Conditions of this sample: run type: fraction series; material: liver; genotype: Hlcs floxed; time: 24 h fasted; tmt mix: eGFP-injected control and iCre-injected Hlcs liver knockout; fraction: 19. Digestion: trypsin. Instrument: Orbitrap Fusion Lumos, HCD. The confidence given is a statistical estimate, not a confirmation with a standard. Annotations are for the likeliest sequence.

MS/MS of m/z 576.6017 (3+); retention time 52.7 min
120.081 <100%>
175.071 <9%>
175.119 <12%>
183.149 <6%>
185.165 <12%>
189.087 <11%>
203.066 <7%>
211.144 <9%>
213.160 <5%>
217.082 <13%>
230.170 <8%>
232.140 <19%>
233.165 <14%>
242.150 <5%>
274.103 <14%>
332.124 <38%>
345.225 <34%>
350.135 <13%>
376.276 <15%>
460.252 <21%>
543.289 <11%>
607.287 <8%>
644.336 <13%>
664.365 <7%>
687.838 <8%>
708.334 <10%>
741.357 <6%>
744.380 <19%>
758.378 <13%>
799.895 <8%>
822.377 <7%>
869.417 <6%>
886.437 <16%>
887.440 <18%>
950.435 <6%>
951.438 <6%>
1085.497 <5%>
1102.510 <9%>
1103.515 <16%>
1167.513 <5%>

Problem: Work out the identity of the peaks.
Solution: 175.12 [y1 +R], 232.14 [y2 +G], 345.23 [y3 +I], 460.25 [y4 +D], 607.29 [y5 +M[Oxidation]], 708.33 [y6 +T], 822.38 [y7 +N], 950.44 [y9 +GA], 203.07 [b2 +DS], 350.14 [b3 +F], 543.29 [y5-CH4SO], 644.34 [y6-CH4SO], 758.38 [y7-CH4SO], 886.44 [y9-CH4SO], 1102.51 [y11-CH4SO], 332.12 [b3-H2O], 175.07 [a2], 185.17 [internal-IV-CO], 189.09 [internal-SE-CO], 213.16 [internal-IV], 217.08 [internal-SE], 274.10 [internal-SEG], 120.08 [F immonium], 887.44 [y9-CH4SO iso1], 951.44 [y9 iso1]

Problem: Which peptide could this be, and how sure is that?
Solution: {"DSFIVSEGANTM[Oxidation]DIGR": "confident"}

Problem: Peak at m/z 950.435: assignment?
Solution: You are looking at y9 at m/z 950.435, which corresponds to the last 9 residues (GANTMDIGR), charge 1+.